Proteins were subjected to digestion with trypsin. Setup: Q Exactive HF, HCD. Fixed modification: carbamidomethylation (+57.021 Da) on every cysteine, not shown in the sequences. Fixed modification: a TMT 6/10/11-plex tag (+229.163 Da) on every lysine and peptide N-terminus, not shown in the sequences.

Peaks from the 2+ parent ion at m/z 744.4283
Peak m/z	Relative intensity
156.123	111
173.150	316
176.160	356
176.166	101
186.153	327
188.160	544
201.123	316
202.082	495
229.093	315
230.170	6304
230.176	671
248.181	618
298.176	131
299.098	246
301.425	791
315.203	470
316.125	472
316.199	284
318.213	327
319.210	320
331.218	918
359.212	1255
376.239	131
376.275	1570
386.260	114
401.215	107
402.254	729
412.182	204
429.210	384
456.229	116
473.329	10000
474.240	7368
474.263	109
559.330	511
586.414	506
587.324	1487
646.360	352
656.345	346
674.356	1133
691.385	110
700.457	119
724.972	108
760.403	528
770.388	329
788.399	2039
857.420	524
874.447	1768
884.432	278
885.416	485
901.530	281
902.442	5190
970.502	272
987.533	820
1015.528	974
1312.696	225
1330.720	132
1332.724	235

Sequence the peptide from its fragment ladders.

For the precursor at m/z 744.4283 in charge state 2+, the neutral mass is 1486.842 Da.

For the y series, read from the C-terminus and start from water plus a proton (19.018):
y1 376.275: +357.257 = K(+229.16)
y2 473.329: +97.054 = P
y3 586.414: +113.085 = L/I
y4 700.457: +114.043 = N
y6 901.530: +201.073 = possibly N + S
Last y -> MH+ (whole peptide): 586.32 = a gap (residues unknown)

Start at 1.007 (a proton) and follow the b series from the N-terminus:
b1 359.212: +358.205 = E with the terminal +229.16
b2 474.240: +115.028 = D
b3 587.324: +113.084 = L/I
b4 674.356: +87.032 = S
b5 788.399: +114.043 = N
b6 902.442: +114.043 = N
b7 1015.528: +113.086 = L/I
From: last b ion; to: whole peptide (MH+ - H2O); difference: 454.31 = possibly K(+229.16) + P

The matched peptide is EDISNNIPK, calculated mass 1486.840 Da. Telling L from I takes more than these masses.

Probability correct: 99%
Fragment annotation: y1 376.275, y2 473.329, y3 586.414, y4 700.457, y6 901.530, b1 359.212, b2 474.240, b3 587.324, b4 674.356, b5 788.399, b6 902.442, b7 1015.528, b2-H2O 456.229, b4-H2O 656.345, b5-H2O 770.388, b6-H2O 884.432, b6-NH3 885.416, a1 331.218, a3 559.330, a4 646.360, a5 760.403, a6 874.447, a7 987.533, internal IS 201.123, internal SN 202.082, internal NN 229.093, internal SNN 316.125, internal ISNN 429.210, cleaved tag 230.170